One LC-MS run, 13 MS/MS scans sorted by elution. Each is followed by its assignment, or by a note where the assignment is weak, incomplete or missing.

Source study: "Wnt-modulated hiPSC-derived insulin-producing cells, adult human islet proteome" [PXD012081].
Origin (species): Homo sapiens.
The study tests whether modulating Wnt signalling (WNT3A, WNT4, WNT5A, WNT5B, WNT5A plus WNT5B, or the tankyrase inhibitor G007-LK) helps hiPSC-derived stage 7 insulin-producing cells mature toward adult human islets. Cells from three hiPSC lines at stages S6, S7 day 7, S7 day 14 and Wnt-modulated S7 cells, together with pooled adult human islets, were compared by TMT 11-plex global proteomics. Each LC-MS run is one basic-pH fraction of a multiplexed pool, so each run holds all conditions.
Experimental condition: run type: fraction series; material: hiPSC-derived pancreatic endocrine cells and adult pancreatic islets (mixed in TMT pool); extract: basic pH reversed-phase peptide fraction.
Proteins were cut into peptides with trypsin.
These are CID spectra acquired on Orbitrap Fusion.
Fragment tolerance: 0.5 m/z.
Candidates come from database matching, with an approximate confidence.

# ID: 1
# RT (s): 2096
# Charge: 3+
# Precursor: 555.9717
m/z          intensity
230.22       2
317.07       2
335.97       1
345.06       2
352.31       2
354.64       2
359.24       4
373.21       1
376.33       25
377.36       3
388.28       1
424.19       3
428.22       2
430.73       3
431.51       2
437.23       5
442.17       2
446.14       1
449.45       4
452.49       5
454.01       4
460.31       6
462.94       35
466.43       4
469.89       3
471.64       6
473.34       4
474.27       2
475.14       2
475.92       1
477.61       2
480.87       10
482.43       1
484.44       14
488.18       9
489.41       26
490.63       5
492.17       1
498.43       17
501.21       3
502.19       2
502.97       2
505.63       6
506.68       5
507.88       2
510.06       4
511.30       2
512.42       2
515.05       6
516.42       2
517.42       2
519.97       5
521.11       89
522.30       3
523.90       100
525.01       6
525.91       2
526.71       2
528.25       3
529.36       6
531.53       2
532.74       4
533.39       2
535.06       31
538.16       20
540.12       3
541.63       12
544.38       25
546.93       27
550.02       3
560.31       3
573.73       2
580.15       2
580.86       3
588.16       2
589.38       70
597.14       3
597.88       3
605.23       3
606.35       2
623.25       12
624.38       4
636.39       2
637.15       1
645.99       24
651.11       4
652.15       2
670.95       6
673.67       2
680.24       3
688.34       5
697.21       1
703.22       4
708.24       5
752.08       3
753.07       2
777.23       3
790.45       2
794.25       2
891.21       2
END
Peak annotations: 376.33 y1 +K(+229.16), 489.41 y2 +L, 560.31 y3 +A, 703.22 b4, 589.38 b9++, 645.99 b10++ +L, 480.87 b7-H2O++, 377.36 y1 13C
Leading candidate: (+229.16)-NC(+57.02)QASTSQALK(+229.16), probability 90%
Intensity explained: 21%
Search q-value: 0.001

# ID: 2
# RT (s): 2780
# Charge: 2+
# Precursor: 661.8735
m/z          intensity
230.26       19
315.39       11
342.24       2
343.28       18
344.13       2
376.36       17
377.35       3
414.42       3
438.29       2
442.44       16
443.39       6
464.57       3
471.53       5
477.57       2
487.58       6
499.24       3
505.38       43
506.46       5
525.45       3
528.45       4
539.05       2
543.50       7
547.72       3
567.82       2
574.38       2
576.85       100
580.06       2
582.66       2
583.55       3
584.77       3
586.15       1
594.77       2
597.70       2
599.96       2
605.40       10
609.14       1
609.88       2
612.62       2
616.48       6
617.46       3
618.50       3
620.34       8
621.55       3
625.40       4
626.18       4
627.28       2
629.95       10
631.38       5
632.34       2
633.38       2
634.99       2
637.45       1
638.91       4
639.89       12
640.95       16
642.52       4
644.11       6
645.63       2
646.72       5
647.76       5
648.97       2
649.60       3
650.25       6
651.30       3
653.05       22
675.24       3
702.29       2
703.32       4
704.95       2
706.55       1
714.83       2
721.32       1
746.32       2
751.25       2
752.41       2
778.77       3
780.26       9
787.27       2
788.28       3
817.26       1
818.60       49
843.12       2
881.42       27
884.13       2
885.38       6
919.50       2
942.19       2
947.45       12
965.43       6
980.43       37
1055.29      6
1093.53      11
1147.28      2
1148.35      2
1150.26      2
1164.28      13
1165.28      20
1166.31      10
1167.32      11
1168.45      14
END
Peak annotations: 376.36 y1 +K(+229.16), 505.38 y2 +E, 620.34 y3 +D, 780.26 y4 +C(+57.02), 881.42 y5 +T, 980.43 y6 +V, 343.28 b1 +(+229.16)-I, 442.44 b2 +V, 543.50 b3 +T, 703.32 b4 +C(+57.02), 818.60 b5 +D, 947.45 b6 +E, 525.45 b3-H2O, 315.39 a1, 414.42 a2, 653.05 precursor-H2O++, 377.35 y1 13C, 443.39 b2 13C, 506.46 y2 13C
Leading candidate: (+229.16)-IVTC(+57.02)DEK(+229.16), probability 99%
Intensity explained: 41%
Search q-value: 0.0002

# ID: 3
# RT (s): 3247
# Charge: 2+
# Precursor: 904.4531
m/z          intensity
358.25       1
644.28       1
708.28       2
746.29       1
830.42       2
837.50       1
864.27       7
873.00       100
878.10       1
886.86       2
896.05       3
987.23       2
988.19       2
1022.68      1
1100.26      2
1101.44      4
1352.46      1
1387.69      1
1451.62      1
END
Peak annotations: none
Leading candidate: (+229.16)-QVC(+57.02)EQLISGQM(+15.99)NR, probability 90%
Intensity explained: 0%
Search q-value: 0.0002

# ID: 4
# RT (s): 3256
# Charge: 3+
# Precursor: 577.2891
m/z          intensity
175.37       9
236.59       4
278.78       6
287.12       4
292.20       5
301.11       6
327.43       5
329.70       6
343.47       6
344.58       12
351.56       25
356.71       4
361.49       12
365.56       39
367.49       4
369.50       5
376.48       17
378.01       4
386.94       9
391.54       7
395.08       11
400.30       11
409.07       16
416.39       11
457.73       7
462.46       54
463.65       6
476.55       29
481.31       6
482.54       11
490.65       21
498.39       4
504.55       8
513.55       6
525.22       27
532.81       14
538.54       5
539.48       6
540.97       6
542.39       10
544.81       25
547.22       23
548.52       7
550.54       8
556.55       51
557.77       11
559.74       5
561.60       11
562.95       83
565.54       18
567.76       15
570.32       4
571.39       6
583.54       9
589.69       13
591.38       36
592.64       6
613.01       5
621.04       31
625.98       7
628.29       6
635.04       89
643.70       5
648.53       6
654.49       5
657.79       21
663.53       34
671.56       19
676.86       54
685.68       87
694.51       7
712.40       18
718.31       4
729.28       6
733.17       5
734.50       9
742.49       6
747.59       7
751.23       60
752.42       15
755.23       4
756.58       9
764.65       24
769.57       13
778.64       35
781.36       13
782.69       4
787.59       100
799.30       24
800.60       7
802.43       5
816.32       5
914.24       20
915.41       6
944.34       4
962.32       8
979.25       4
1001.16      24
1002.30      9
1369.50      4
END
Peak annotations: 462.46 y3 +TWR, 591.38 y4 +E, 751.23 y5 +C(+57.02), 376.48 y5++, 914.24 y6 +Y, 457.73 y6++, 1001.16 y7 +S, 565.54 y8++ +E, 729.28 b4, 365.56 b4++, 816.32 b5 +S, 409.07 b5++, 490.65 b6++ +Y, 570.32 b7++ +C(+57.02), 635.04 b8++ +E, 1369.50 b9 +T, 685.68 b9++, 778.64 b10++ +W, 712.40 b4-NH3, 769.57 b10-H2O++, 463.65 y3 13C, 752.42 y5 13C, 915.41 y6 13C, 1002.30 y7 13C
Leading candidate: (+229.16)-RLTESYC(+57.02)ETWR, probability 99%
Intensity explained: 38%
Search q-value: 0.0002

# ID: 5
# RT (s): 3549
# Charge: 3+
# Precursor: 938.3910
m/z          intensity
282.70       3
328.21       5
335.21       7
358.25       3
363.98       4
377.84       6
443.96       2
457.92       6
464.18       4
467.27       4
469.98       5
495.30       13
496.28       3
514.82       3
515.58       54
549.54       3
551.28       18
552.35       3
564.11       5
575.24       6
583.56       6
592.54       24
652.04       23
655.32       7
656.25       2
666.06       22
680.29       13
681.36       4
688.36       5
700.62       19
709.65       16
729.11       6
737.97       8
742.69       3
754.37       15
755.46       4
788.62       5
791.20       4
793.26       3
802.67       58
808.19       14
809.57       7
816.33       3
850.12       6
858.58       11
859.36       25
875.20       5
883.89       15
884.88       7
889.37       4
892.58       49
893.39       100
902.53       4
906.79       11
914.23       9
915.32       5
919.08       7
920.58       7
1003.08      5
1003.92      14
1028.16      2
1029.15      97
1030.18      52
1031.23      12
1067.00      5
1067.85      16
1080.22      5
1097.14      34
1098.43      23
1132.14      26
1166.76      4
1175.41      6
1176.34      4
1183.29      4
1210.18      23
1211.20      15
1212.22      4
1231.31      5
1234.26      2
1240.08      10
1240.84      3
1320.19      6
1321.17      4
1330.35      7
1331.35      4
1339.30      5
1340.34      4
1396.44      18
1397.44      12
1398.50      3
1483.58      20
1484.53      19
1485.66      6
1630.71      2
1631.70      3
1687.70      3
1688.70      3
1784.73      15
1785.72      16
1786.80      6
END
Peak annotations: 335.21 y2 +C(+57.02)R, 464.18 y3 +E, 551.28 y4 +S, 680.29 y5 +E, 808.19 y6 +Q, 1097.14 y8 +C(+57.02)E, 1210.18 y9 +L, 1339.30 y10 +E, 1396.44 y11 +G, 1483.58 y12 +S, 1630.71 y13 +F, 1687.70 y14 +G, 1784.73 y15 +P, 892.58 y15++, 358.25 b2 +(+229.16)-GA, 495.30 b3 +H, 655.32 b4 +C(+57.02), 328.21 b4++, 754.37 b5 +V, 914.23 b6 +C(+57.02), 1029.15 b7 +D, 515.58 b7++, 1183.29 b9 +PG, 592.54 b9++, 1330.35 b10 +F, 666.06 b10++, 709.65 b11++ +S, 737.97 b12++ +G, 802.67 b13++ +E, 859.36 b14++ +L, 1067.85 b17++ +C(+57.02)EQ, 1132.14 b18++ +E, 1175.41 b19++ +S, 1240.08 b20++ +E, 1320.19 b21++ +C(+57.02), 791.20 y6-NH3, 883.89 y15-H2O++, 467.27 a3, 1098.43 a8, 496.28 b3 13C, 552.35 y4 13C, 656.25 b4 13C, 681.36 y5 13C, 755.46 b5 13C, 915.32 b6 13C, 1030.18 b7 13C, 1211.20 y9 13C, 1331.35 b10 13C, 1340.34 y10 13C, 1397.44 y11 13C, 1484.53 y12 13C, 1688.70 y14 13C, 1785.72 y15 13C
Leading candidate: (+229.16)-GAHC(+57.02)VC(+57.02)DPGFSGELC(+57.02)EQESEC(+57.02)R, probability 99%
Intensity explained: 69%
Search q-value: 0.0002

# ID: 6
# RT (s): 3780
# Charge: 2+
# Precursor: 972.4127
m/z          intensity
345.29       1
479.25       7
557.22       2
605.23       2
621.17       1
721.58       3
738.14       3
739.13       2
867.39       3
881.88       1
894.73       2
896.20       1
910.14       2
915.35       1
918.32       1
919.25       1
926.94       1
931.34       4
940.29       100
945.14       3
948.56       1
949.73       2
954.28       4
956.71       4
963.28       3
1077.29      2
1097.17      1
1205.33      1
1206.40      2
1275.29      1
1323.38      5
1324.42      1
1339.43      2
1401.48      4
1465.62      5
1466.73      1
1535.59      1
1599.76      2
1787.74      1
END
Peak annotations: 479.25 y4, 867.39 y7 +C(+57.02)ID, 605.23 b3 +(+229.16)-DME, 1465.62 b10, 963.28 precursor-H2O++, 1466.73 b10 13C
Leading candidate: (+229.16)-DMEPEM(+15.99)VC(+57.02)IDSC(+57.02)GR, probability 45% or (+229.16)-DM(+15.99)EPEMVC(+57.02)IDSC(+57.02)GR, probability 45%
The fragments leave the site open.

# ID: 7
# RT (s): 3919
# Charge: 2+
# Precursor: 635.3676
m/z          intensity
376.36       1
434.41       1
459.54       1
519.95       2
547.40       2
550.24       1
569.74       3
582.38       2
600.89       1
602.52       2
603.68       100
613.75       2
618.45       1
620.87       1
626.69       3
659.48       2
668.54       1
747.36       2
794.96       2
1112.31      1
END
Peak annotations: 376.36 y1 +K(+229.16), 547.40 b3 +(+229.16)-GFL, 618.45 b4 +A, 747.36 b5 +E, 626.69 precursor-H2O++
Leading candidate: (+229.16)-GFLAEM(+15.99)K(+229.16), probability 90%
Intensity explained: 7%
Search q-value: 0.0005

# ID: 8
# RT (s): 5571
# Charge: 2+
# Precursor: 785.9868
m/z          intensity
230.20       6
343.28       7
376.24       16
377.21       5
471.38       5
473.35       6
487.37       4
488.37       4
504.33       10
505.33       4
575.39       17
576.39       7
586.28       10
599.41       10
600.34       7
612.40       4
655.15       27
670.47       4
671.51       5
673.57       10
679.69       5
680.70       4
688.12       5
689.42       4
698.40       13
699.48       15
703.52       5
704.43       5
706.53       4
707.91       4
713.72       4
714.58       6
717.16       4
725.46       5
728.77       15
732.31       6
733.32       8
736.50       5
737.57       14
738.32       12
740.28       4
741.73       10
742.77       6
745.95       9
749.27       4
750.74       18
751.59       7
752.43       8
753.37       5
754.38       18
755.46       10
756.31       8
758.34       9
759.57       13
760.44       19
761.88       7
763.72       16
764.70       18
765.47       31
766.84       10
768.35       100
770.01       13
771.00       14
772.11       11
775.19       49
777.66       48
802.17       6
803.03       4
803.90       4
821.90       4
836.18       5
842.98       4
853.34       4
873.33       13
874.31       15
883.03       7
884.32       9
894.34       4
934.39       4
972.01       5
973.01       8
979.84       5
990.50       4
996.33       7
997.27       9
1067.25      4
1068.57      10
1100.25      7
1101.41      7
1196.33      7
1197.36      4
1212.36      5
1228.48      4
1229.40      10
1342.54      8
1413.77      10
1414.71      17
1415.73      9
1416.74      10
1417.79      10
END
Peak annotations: 376.24 y1 +K(+229.16), 504.33 y2 +Q, 575.39 y3 +A, 873.33 y6 +ANI, 343.28 b1 +(+229.16)-I, 471.38 b2 +Q, 599.41 b3 +Q, 698.40 b4 +V, 752.43 b5-NH3, 377.21 y1 13C, 505.33 y2 13C, 576.39 y3 13C
Leading candidate: (+229.16)-IQQVANIAQK(+229.16), probability 99%
Intensity explained: 11%
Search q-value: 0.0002

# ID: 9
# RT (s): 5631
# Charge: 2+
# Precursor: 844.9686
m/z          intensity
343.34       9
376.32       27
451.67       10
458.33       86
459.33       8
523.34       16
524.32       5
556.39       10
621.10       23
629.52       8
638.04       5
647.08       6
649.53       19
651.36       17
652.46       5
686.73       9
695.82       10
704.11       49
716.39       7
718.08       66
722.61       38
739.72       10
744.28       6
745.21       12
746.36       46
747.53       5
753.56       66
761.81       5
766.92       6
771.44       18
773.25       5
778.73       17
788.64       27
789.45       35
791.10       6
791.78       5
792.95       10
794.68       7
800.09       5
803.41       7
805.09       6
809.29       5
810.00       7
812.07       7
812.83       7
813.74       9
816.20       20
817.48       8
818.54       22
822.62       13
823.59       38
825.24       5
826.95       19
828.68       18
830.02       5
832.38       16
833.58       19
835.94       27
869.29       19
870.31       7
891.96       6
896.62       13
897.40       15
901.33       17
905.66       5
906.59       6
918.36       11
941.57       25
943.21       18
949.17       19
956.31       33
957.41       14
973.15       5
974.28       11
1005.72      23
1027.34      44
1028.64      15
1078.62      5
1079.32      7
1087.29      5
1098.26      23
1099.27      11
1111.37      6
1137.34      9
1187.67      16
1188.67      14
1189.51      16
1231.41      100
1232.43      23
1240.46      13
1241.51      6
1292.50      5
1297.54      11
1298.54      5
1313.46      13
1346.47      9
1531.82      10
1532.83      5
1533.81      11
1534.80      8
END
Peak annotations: 376.32 y1 +K(+229.16), 649.53 y3 +C(+57.02)I, 746.36 y4 +P, 918.36 y6 +AT, 1231.41 y9 +PSE, 1346.47 y10 +D, 343.34 b1 +(+229.16)-L, 458.33 b2 +D, 771.44 b5 +PSE, 753.56 b5-H2O, 835.94 precursor-H2O++, 459.33 b2 13C, 747.53 y4 13C, 1232.43 y9 13C
Leading candidate: (+229.16)-LDPSEATPC(+57.02)IK(+229.16), probability 98%
Intensity explained: 28%
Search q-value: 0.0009

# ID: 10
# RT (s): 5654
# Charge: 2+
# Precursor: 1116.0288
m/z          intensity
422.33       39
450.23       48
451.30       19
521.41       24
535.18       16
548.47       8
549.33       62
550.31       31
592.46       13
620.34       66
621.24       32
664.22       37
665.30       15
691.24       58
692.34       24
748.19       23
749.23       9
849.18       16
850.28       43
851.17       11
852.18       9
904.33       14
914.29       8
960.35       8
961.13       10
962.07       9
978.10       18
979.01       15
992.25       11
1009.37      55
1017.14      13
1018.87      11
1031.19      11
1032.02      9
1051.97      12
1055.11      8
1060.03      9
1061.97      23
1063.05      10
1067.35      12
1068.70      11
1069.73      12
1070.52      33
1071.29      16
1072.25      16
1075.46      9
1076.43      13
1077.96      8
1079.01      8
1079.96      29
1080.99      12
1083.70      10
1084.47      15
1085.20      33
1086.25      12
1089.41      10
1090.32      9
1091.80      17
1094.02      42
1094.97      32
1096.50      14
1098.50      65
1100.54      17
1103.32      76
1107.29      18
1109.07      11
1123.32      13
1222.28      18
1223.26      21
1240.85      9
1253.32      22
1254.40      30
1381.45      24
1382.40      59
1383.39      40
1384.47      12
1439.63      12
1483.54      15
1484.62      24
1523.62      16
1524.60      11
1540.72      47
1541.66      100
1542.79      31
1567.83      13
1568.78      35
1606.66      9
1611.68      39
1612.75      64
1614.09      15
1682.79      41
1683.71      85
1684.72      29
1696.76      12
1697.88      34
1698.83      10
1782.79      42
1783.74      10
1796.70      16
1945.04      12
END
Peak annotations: 535.18 y4, 664.22 y5 +E, 850.28 y7 +GE, 1222.28 y10 +LMQ, 1382.40 y11 +C(+57.02), 1483.54 y12 +T, 1540.72 y13 +G, 1611.68 y14 +A, 1682.79 y15 +A, 1945.04 y17 +YV, 450.23 b2 +(+229.16)-GY, 549.33 b3 +V, 620.34 b4 +A, 691.24 b5 +A, 748.19 b6 +G, 1009.37 b8 +TC(+57.02), 1567.83 b13, 1696.76 b14 +E, 960.35 y8-H2O, 1523.62 y13-NH3, 422.33 a2, 521.41 a3, 592.46 a4, 1107.29 precursor-H2O++, 451.30 b2 13C, 621.24 b4 13C, 665.30 y5 13C, 692.34 b5 13C, 749.23 b6 13C, 851.17 y7 13C, 1383.39 y11 13C, 1524.60 y13-NH3 13C
Leading candidate: (+229.16)-GYVAAGTC(+57.02)LMQGEEVTC(+57.02)R, probability 99%
Intensity explained: 39%
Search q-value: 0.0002

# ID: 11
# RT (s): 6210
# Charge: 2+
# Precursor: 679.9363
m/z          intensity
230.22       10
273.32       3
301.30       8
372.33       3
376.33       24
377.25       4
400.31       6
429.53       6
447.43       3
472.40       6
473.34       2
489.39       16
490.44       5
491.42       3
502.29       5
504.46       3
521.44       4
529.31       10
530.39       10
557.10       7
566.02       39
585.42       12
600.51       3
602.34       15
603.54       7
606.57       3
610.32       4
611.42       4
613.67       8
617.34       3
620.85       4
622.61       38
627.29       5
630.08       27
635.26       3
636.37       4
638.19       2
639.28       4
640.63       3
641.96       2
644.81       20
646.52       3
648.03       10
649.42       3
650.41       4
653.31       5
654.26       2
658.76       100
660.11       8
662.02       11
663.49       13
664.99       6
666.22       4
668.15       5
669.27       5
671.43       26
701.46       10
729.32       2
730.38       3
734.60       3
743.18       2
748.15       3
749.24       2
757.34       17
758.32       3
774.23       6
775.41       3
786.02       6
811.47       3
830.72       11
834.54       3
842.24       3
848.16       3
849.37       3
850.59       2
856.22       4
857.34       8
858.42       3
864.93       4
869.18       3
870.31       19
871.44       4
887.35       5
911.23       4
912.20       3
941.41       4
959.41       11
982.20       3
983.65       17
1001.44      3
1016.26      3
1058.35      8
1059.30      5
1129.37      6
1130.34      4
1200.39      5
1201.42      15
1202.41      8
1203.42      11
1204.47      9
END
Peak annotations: 376.33 y1 +K(+229.16), 489.39 y2 +L, 602.34 y3 +I, 701.46 y4 +V, 830.72 y5 +E, 959.41 y6 +E, 301.30 b1 +(+229.16)-A, 400.31 b2 +V, 529.31 b3 +E, 757.34 b5 +EV, 870.31 b6 +I, 983.65 b7 +L, 585.42 y3-NH3, 273.32 a1, 372.33 a2, 377.25 y1 13C, 490.44 y2 13C, 603.54 y3 13C, 758.32 b5 13C, 871.44 b6 13C
Leading candidate: (+229.16)-AVEEVILK(+229.16), probability 99%
Intensity explained: 25%
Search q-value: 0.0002

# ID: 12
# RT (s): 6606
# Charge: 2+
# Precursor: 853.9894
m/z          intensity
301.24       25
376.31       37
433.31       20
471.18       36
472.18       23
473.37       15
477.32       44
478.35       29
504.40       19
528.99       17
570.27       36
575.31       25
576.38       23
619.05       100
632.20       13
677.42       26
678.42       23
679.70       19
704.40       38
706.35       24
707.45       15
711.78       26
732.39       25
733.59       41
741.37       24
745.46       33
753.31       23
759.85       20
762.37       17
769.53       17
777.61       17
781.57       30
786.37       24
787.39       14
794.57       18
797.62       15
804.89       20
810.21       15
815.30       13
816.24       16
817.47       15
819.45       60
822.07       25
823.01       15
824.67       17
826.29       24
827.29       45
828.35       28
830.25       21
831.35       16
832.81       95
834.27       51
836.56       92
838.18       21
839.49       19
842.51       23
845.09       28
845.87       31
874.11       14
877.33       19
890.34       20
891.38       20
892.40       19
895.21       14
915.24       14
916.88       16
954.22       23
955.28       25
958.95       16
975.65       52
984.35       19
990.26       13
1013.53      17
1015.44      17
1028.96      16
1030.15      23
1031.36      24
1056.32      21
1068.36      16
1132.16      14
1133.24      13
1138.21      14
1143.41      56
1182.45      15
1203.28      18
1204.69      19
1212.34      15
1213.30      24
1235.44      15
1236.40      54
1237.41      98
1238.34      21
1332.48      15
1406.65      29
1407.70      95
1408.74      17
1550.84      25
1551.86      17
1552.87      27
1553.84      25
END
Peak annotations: 376.31 y1 +K(+229.16), 433.31 y2 +G, 504.40 y3 +A, 575.31 y4 +A, 706.35 y5 +M, 1406.65 y11, 301.24 b1 +(+229.16)-A, 753.31 b5, 845.09 precursor-H2O++, 845.87 precursor-NH3++
Leading candidate: (+229.16)-APQNLTFMAAGK(+229.16), probability 90%
Intensity explained: 10%
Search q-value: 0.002

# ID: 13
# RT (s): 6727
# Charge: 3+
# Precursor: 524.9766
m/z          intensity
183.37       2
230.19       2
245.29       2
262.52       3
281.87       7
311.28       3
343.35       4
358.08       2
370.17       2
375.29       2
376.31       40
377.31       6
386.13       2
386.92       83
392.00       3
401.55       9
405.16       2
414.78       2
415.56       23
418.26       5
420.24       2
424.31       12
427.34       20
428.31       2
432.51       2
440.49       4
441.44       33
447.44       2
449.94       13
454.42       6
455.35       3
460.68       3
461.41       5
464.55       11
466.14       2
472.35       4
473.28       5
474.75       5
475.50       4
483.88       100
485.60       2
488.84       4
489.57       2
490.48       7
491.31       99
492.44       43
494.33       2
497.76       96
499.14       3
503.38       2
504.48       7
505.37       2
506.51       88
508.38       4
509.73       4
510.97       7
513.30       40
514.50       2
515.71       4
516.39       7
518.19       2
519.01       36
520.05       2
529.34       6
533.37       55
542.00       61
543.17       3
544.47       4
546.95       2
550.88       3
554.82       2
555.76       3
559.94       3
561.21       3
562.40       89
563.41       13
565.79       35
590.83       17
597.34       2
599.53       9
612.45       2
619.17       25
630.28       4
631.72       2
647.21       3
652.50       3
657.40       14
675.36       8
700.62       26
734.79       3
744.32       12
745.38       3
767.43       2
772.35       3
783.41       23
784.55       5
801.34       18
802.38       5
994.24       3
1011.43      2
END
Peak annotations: 376.31 y1 +K(+229.16), 491.31 y2 +D, 562.40 y3 +A, 675.36 y4 +I, 772.35 y5 +P, 386.92 y5++, 415.56 y6++ +G, 472.35 y7++ +N, 343.35 b1 +(+229.16)-L, 529.34 b2 +W, 630.28 b3 +T, 744.32 b4 +N, 801.34 b5 +G, 401.55 b5++, 449.94 b6++ +P, 506.51 b7++ +I, 542.00 b8++ +A, 599.53 b9++ +D, 473.28 y2-H2O, 657.40 y4-H2O, 783.41 b5-H2O, 519.01 precursor-H2O+++, 377.31 y1 13C, 492.44 y2 13C, 563.41 y3 13C, 745.38 b4 13C, 784.55 b5-H2O 13C, 802.38 b5 13C
Leading candidate: (+229.16)-LWTNGPIADK(+229.16), probability 99%
Intensity explained: 53%
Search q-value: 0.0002